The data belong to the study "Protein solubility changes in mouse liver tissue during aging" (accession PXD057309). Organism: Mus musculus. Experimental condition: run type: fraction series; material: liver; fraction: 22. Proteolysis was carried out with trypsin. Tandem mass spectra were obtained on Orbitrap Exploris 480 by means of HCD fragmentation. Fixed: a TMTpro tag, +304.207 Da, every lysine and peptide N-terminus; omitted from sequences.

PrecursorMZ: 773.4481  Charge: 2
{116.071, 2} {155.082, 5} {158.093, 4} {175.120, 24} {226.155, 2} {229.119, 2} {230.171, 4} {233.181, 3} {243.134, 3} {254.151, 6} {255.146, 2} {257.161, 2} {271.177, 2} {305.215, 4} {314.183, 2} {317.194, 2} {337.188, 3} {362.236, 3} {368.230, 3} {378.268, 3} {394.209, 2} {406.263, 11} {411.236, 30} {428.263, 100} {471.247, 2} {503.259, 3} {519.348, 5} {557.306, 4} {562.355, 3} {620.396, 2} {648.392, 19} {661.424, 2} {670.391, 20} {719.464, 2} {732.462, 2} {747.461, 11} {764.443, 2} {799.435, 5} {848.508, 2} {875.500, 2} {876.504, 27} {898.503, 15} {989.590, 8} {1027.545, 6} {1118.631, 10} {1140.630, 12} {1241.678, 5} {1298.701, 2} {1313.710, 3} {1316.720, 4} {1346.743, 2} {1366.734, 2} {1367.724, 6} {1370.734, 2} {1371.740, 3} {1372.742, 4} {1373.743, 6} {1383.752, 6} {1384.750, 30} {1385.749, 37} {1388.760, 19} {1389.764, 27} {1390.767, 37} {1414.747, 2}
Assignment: TLEVEIEPGVR
How sure: confident, 99%
Formula: C62[13C]7H117N15[15N]2O22
Backbone bonds with an ion: 8 of 10
Protein's organism: Mus musculus
Identified fragments: y1 +R 175.12; y4 +PGV 428.26; y5 +E 557.31; y6 +I 670.39; y7 +E 799.44; y8 +V 898.50; y9 +E 1027.55; y10 +L 1140.63; b1 +T 406.26; b2 +L 519.35; b3 +E 648.39; b4 +V 747.46; b5 +E 876.50; b6 +I 989.59; b7 +E 1118.63; y1-NH3 158.09; y2-NH3 257.16; y3-NH3 314.18; y4-NH3 411.24; a1 378.27; a3 620.40; a4 719.46; a5 848.51; p-H2O^2 764.44; int. PG 155.08; int. EV 229.12; int. LE 243.13; int. PGV 254.15; int. LEVE 471.25; intact tag 305.22